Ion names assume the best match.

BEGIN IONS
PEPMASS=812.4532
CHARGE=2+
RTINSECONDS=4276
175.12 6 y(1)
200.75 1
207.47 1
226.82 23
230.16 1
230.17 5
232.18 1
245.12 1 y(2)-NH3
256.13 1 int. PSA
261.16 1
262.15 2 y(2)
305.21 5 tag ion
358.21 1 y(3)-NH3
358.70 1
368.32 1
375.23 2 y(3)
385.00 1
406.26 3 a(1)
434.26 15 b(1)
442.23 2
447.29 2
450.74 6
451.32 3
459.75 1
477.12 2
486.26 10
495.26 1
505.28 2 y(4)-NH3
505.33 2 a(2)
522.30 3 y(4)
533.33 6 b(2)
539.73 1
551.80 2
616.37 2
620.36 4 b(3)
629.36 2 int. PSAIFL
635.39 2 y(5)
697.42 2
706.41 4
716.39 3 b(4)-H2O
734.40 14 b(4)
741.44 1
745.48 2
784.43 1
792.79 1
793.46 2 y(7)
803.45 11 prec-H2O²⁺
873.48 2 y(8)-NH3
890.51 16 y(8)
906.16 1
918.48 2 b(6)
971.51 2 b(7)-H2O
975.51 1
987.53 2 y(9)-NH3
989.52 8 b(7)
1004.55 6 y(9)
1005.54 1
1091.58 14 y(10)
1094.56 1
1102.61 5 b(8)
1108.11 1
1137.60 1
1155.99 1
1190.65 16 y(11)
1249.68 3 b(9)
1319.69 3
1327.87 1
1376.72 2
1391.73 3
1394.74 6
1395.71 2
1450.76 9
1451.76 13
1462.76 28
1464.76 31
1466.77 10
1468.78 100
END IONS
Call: [TMTpro]-EVSNPSAIFLSR
Certainty: high, 99%
Chemical formula: C66[13C]7H119N17[15N]2O22
Monoisotopic mass: 1622.8953 Da
Share of listed intensity explained: 35%
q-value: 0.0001
Measured neutral mass: 1622.892 Da
Order not shown by the fragments: none

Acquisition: Protein cleavage by trypsin. The data come from Orbitrap Fusion Lumos.